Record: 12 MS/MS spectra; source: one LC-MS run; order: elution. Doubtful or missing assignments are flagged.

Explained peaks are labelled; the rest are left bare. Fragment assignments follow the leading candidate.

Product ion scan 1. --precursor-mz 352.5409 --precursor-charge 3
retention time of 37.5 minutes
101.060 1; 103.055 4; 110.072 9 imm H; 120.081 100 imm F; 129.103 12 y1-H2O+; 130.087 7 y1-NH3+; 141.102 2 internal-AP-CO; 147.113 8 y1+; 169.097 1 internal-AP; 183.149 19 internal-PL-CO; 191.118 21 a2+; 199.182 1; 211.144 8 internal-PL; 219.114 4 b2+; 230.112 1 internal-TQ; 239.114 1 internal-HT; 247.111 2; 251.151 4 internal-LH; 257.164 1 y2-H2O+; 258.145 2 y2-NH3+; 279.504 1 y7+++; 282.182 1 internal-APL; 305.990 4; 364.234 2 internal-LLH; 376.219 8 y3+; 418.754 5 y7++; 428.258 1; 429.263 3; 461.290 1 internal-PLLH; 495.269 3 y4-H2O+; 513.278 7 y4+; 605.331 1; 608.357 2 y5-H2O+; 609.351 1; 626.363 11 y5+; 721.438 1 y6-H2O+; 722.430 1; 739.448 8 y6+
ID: FAPLLHTQK isolated at M+1 [secure, 99%]

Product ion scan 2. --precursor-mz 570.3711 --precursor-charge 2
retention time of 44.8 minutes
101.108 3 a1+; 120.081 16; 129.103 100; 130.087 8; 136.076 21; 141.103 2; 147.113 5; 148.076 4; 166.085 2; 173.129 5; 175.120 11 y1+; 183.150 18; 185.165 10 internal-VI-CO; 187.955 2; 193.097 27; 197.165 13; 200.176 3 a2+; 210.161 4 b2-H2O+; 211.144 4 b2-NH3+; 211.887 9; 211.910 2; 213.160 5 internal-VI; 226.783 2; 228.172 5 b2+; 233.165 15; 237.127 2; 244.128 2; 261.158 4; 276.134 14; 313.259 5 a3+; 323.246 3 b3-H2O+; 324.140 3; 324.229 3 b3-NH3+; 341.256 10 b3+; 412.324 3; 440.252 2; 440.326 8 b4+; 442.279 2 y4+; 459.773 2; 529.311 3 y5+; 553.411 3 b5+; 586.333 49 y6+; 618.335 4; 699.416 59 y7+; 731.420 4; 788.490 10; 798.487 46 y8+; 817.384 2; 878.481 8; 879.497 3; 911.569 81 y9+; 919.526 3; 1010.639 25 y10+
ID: KVIVLGSGPIR isolated at M+1 [secure, 99%]

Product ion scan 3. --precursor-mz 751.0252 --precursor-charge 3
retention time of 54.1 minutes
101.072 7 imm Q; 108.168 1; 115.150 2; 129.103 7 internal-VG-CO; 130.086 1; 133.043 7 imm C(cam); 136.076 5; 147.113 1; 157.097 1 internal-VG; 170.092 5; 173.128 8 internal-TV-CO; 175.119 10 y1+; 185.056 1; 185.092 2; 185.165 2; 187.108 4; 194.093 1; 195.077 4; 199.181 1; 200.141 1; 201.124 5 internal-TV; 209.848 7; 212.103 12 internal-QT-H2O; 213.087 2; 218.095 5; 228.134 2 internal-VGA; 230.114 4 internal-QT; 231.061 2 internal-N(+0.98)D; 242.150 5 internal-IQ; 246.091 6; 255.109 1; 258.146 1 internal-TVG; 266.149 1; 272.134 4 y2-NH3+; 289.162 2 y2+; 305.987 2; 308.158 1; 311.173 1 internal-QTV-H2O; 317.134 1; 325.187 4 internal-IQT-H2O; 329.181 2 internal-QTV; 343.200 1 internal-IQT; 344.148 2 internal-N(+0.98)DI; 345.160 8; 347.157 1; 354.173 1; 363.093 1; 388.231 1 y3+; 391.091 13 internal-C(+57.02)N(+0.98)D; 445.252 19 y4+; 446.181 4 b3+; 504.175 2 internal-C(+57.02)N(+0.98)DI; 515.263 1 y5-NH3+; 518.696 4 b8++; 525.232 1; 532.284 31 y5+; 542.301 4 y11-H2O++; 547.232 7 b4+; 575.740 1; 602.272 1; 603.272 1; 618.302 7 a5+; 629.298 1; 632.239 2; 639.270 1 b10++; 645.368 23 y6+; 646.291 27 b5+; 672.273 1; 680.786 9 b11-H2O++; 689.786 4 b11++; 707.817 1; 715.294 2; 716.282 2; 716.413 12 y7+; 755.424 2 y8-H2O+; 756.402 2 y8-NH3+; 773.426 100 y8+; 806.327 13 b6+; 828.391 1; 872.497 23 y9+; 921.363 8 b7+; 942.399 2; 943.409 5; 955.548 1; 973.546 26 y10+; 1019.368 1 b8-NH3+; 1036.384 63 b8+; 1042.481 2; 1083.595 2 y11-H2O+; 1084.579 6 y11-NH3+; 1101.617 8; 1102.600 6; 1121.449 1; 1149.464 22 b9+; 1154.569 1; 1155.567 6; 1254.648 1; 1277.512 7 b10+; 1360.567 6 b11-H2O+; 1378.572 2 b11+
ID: RC(+57.02)ETVC(+57.02)N(+0.98)DIQTVGALSGVNR isolated at M+1 [probable, 90%]

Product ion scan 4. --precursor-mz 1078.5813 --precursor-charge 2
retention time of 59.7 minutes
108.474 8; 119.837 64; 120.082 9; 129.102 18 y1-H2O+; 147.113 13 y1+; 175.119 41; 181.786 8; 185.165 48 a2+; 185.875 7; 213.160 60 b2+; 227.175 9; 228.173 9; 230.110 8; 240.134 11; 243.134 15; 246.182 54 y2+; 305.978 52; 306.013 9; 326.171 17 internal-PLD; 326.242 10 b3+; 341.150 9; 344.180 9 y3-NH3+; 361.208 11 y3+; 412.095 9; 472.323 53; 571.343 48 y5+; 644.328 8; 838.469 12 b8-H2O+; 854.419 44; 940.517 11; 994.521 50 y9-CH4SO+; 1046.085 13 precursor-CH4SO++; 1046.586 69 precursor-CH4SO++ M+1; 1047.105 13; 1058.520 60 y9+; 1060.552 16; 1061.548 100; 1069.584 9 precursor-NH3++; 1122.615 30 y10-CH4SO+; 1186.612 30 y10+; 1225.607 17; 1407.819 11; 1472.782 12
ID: VILETQTAIKPENM(+15.99)PLDVK isolated at M+1 [favoured, 80%] or VILETQ(+0.98)TAIKPENM(+15.99)PLDVK [outside chance, 10%]
A deamidated peptide is hard to tell from a heavier isotope of the unmodified one.

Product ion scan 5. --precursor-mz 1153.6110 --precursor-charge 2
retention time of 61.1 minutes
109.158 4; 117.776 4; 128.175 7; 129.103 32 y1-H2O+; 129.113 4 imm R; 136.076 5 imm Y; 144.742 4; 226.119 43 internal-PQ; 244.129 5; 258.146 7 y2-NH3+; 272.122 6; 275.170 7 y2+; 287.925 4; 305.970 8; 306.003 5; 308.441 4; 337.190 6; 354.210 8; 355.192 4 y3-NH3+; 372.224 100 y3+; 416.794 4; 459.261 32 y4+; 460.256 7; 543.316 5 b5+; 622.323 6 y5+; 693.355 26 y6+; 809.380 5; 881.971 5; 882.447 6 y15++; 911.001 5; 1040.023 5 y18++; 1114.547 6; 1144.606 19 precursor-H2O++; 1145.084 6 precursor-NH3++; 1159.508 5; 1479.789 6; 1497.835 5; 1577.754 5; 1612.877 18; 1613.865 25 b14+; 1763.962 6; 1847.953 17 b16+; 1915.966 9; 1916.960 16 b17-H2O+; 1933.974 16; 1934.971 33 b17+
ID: VKVTDEVTREVLQ(+0.98)DAYSPQK [uncertain, 55%] or VKVTDEVTREVLQDAYSPQK isolated at M+1 [outside chance, 35%]
A deamidated peptide is hard to tell from a heavier isotope of the unmodified one.

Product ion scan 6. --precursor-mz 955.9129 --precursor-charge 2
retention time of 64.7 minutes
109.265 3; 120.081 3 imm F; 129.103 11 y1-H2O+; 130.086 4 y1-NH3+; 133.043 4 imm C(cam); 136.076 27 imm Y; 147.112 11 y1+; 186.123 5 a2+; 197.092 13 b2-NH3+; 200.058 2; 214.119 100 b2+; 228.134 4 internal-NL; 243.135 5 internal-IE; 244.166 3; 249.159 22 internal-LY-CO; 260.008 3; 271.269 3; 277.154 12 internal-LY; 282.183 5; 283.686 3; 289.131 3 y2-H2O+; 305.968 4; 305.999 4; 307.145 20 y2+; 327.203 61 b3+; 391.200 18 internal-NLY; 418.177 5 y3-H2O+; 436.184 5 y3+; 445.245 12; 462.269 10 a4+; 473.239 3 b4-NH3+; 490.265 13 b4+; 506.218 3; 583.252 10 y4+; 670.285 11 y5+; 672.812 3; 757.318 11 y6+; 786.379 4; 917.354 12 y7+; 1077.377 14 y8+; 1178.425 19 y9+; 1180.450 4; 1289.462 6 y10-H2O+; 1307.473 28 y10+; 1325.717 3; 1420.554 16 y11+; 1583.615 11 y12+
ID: VNLYIETC(+57.02)C(+57.02)SSFEC(+57.02)K isolated at M+1 [secure, 99%]

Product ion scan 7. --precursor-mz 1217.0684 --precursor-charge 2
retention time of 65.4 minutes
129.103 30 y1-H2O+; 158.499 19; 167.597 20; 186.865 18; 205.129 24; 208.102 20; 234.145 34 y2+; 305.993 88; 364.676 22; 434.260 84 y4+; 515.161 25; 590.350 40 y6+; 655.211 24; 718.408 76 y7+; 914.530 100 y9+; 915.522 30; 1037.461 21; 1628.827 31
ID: EENC(+57.02)SALINDEENPVQGVSISK isolated at M+1 [probable, 90%]

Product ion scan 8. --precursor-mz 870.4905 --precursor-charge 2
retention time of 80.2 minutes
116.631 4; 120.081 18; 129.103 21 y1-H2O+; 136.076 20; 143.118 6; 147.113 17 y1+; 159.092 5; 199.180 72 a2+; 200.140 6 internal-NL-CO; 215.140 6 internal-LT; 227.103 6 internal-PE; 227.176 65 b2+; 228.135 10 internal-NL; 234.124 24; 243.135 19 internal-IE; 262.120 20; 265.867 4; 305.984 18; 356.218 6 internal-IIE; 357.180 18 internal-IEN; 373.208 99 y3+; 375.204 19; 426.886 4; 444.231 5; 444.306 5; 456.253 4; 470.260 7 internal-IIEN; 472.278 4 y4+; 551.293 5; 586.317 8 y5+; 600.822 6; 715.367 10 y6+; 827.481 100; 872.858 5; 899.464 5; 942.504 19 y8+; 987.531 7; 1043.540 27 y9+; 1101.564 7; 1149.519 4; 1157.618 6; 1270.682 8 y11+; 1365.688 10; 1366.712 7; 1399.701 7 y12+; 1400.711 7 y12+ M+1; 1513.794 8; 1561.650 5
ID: IIIENLTNLENVPEK isolated at M+1 [probable, 90%]

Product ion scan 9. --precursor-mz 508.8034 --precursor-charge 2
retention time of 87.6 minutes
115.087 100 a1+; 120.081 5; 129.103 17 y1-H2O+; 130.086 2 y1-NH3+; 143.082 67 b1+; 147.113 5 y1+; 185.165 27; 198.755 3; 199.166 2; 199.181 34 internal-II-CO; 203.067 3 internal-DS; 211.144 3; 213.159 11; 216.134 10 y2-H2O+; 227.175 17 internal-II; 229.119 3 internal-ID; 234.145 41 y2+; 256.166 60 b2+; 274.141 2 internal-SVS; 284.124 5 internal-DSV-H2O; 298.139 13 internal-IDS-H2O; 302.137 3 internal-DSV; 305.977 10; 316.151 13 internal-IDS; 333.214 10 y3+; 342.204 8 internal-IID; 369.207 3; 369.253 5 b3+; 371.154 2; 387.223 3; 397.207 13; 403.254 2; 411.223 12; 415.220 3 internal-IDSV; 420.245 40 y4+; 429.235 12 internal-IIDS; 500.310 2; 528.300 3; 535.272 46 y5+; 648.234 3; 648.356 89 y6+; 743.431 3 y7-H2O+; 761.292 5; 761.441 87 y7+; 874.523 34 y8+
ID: (+43.01)-VIIIDSVSK [probable, 85%] or anything else [outside chance, 15%]

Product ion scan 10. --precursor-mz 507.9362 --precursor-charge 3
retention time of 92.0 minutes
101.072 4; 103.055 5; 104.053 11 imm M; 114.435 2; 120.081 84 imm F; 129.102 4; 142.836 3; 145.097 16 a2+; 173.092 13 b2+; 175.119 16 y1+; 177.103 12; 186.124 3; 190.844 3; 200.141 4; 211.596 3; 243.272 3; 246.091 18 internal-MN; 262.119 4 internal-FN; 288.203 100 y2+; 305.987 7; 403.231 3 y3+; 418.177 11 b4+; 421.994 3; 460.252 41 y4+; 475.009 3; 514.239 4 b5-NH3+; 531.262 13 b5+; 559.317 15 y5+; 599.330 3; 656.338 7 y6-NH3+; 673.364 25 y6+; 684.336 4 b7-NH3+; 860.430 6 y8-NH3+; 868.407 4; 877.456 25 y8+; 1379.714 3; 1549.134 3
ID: TAMNILGFNVGDLR isolated at M+1 [favoured, 75%] or TAMNLLGFNVGDLR isolated at M+1 [outside chance, 25%]
These differ only by I and L, which have the same mass.

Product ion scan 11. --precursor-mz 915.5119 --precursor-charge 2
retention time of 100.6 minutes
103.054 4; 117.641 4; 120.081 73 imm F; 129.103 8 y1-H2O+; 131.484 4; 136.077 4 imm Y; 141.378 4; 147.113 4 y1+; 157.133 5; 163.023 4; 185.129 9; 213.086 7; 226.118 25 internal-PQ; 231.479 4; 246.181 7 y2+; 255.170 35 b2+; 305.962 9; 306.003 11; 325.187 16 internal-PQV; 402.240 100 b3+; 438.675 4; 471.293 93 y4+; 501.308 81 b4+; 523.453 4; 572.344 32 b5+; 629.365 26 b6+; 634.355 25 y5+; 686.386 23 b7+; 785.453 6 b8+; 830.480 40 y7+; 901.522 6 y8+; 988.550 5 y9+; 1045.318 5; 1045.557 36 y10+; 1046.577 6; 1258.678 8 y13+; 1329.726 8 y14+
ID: (+27.99)-ILFVAGGVGSAPVYPQVK [probable, 90%]

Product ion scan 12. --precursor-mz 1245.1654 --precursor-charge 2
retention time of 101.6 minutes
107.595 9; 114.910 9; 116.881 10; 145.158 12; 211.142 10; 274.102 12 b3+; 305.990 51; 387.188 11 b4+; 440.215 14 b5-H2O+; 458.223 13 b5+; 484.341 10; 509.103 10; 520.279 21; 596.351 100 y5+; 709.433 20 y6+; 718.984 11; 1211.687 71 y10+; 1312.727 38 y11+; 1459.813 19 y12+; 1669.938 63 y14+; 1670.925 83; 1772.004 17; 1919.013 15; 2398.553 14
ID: GDTIALM(+15.99)TPIFTPYLEIPNLPR isolated at M+1 [probable, 90%]

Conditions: Organism: Clostridioides difficile 630. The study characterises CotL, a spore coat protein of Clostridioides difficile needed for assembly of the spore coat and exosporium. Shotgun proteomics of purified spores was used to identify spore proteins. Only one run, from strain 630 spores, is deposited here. The sample: strain: 630; material: spores; extract: total spore proteins, urea 8 M. Enzyme used for proteolysis: trypsin. Mass spectrometer: Q Exactive HF. Fragmentation method: HCD.